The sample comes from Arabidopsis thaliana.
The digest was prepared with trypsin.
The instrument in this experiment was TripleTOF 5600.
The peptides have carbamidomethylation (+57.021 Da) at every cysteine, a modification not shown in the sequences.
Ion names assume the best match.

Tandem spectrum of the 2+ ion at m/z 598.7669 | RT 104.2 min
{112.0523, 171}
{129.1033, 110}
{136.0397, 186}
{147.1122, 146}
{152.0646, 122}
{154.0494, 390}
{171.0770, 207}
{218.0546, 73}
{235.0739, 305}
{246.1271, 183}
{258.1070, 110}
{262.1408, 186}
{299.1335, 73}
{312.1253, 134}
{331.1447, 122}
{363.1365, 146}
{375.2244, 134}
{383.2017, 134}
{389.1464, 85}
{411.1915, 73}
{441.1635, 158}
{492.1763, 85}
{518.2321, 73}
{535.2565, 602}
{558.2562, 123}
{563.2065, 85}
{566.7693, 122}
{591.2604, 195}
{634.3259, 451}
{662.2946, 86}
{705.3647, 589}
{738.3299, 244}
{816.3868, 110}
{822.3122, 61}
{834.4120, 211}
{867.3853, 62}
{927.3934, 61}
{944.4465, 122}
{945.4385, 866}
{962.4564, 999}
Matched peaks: y8 at 962.4564, y8-NH3 at 945.4385, y4 at 535.2565, y6 at 705.3647, y5 at 634.3259, b2 at 235.0739, y7 at 834.4120, b2-CH4SO at 171.0770, y2 at 262.1408, y1 at 147.1122, b3 at 363.1365, y3 at 375.2244, internal AVC at 331.1447, precursor-CH4SO^2 at 566.7693, y8-H2O at 944.4465, y1-H2O at 129.1033, internal QE at 258.1070, y7-H2O at 816.3868, b6 at 662.2946, b4 at 492.1763, b5 at 563.2065, b3-CH4SO at 299.1335, y4-NH3 at 518.2321, b7 at 822.3122
Match: SM(ox)QEAVCIDK
Conf.: very high, 99%
Not ruled out: none
Theoretical neutral mass: 1195.5213 Da
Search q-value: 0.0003
Termini: one end was not made by the enzyme
Residues whose order the peaks leave open: S1-M2